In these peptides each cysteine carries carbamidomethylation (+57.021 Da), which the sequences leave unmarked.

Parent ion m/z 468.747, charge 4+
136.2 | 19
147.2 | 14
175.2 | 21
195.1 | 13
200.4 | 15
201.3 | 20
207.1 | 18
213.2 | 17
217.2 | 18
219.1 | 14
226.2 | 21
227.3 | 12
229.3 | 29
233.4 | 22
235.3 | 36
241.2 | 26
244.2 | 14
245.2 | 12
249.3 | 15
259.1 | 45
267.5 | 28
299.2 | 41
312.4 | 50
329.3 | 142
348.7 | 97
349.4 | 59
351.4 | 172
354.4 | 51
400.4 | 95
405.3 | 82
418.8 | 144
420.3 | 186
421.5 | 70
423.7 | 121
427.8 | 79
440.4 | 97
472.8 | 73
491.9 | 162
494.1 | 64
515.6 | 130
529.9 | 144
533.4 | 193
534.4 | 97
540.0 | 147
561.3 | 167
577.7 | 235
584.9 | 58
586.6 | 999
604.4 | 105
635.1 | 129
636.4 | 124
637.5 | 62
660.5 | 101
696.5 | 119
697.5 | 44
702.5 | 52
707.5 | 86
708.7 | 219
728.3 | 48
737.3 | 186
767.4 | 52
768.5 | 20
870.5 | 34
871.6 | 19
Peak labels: 175.2 y1 +R; 329.3 y3 +GP; 400.4 y4 +A; 604.4 y6 +FG; 351.4 y7^2+ +P; 540.0 y10^2+ +TYL; 529.9 b8^2+; 586.6 b9^2+ +L; 635.1 b10^2+ +P; 423.7 b10^3+; 708.7 b11^2+ +F; 737.3 b12^2+ +G; 491.9 b12^3+; 515.6 b13^3+ +A; 440.4 y5-NH3; 577.7 b9-H2O^2+; 533.4 b4-NH3 or y14-H2O^3+
Putative peptide: QQHRPFTYLPFGAGPR
How sure: 99%
PTMs: none
Molecular formula: C87H126N26O21
Matched intensity: 57%
Bond coverage: 8 of 15
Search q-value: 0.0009
Protein match: Thromboxane-A synthase (TBXAS1, P24557)
Location: 462-477
Neutral mass: 1870.959 Da

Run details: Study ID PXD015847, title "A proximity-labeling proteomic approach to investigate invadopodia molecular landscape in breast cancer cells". This sample is of Homo sapiens origin. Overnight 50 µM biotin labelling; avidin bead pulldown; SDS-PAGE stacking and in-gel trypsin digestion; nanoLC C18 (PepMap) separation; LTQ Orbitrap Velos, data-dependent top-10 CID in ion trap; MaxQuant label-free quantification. Enzyme used for proteolysis: trypsin. Mass spectrometer: LTQ Orbitrap Velos. Fragment m/z values are accurate only to about 0.5.